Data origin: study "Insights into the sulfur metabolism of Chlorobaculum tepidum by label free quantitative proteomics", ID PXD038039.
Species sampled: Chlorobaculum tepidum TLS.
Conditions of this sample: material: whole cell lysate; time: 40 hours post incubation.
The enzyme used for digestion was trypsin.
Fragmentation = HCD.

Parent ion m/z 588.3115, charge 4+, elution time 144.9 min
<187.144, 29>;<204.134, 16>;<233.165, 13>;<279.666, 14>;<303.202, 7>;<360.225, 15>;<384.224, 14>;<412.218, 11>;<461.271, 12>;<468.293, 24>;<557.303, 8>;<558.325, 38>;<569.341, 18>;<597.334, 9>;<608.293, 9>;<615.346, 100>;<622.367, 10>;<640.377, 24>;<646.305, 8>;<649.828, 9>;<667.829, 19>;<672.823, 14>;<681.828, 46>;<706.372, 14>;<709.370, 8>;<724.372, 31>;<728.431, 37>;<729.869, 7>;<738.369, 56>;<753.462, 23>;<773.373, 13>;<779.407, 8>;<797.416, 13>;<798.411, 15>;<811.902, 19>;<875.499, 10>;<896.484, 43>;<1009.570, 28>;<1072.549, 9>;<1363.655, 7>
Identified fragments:
204.134 y2 +GK
303.202 y3 +V
360.225 y4 +G
461.271 y5 +T
558.325 y6 +P
279.666 y6^2
615.346 y7 +G
728.431 y8 +L
875.499 y9 +F
608.293 b12^2
681.828 b13^2 +F
738.369 b14^2 +I
811.902 b15^2 +F
597.334 y7-18
672.823 b13-18^2
412.218 internal PTGVG
Potential peptides:
1. AGM(ox)GDEKRPIGSFIFLGPTGVGK (99%)
Modified residues: oxidation on M3
Molecular formula: C105H168N28O31S
Precursor mass error: +0.8 ppm
Share of listed intensity explained: 51%
Backbone bonds with an ion: 10 of 22
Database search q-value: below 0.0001
Protein: Probable chaperone protein ClpB 1 (clpB1, Q8KG79)
Residues: 162-184
Protein's organism: Chlorobaculum tepidum